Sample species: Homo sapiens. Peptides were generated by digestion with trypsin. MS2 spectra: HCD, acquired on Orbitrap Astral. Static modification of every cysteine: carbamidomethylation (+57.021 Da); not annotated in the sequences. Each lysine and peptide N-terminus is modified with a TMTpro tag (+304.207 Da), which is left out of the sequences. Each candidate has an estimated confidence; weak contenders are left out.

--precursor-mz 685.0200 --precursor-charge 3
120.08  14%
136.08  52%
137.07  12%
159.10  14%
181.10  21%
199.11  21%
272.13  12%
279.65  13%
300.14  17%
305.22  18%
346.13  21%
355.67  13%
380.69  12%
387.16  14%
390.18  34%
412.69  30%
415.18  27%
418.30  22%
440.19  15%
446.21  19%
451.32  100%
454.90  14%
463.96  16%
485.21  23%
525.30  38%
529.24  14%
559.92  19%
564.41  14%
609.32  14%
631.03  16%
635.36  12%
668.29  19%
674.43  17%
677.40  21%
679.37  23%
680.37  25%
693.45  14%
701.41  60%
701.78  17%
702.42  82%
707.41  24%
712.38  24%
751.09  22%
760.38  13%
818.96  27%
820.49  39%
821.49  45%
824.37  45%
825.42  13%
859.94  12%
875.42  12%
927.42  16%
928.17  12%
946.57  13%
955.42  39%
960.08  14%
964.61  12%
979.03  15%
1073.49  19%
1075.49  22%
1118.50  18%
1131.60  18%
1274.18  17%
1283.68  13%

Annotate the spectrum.
451.32 -> y1 +K, 564.41 -> y2 +L, 693.45 -> y3 +E, 824.37 -> b4, 955.42 -> b5 +M, 1118.50 -> b6 +Y, 927.42 -> a5, 136.08 -> immonium Y, 305.22 -> whole tag

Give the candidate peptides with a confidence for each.
EM(+15.99)ENMYIEELK (0.99)

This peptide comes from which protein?
Calcium-dependent secretion activator 1 (CADPS, Q9ULU8), residues 334 to 344.

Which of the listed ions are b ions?
b4, b5 and b6.